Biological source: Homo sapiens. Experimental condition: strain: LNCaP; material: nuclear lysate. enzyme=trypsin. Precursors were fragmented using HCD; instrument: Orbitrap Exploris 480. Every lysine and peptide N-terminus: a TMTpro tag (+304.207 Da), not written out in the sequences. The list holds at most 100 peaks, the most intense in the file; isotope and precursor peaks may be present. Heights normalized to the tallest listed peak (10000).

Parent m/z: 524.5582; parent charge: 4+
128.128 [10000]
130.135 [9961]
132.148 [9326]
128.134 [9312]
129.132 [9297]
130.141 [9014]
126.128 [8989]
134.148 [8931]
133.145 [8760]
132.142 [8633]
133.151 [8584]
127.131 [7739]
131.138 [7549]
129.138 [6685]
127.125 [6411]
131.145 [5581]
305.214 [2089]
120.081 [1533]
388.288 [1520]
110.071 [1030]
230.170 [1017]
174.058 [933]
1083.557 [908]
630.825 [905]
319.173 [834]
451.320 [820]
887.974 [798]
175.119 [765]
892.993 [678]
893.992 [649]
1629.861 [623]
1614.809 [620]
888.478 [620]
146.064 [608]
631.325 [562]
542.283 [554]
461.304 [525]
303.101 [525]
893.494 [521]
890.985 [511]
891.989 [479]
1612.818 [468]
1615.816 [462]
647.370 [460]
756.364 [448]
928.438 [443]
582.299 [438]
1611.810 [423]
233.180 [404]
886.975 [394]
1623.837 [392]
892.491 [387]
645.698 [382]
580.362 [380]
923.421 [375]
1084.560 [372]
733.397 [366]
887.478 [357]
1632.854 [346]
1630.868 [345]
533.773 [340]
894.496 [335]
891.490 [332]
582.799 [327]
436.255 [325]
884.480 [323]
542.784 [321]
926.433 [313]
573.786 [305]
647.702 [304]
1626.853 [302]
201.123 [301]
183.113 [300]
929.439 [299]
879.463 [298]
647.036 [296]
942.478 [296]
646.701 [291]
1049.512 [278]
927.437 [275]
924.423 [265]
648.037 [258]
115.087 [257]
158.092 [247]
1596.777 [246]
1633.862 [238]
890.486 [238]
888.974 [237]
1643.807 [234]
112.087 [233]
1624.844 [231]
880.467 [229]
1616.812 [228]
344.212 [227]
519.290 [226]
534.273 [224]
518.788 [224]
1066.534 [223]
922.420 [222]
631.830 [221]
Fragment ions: reporter ion at 128.128, reporter ion at 130.135, reporter ion at 132.148, reporter ion at 128.134, reporter ion at 129.132, reporter ion at 130.141, reporter ion at 126.128, reporter ion at 134.148, reporter ion at 133.145, reporter ion at 132.142, reporter ion at 133.151, reporter ion at 127.131, reporter ion at 131.138, reporter ion at 129.138, reporter ion at 127.125, reporter ion at 131.145, whole tag at 305.214, immonium F at 120.081, b7 at 1083.557, y1 at 451.320, b7++ at 542.283, y2 at 580.362, b7 13C at 1084.560, b4-NH3 at 733.397, b7-NH3++ at 533.773, b1 at 436.255, b7++ 13C at 542.784, immonium R-NH3 at 112.087, b7-NH3++ 13C at 534.273, b7-NH3 at 1066.534
Proposed peptide: MRGTFADKEK
Match probability: 99%
Modified residues: only the fixed ones
Formula: C74[13C]21H158N18[15N]6O25S
Calculated monoisotopic mass: 2094.2077 Da
Precursor error: -1.9 ppm
Backbone bonds with an ion: 4 of 9
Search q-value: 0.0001
From protein: U2 small nuclear ribonucleoprotein B'' (SNRPB2, P08579)
Precursor neutral mass: 2094.204 Da
Order taken from the database: R2-D7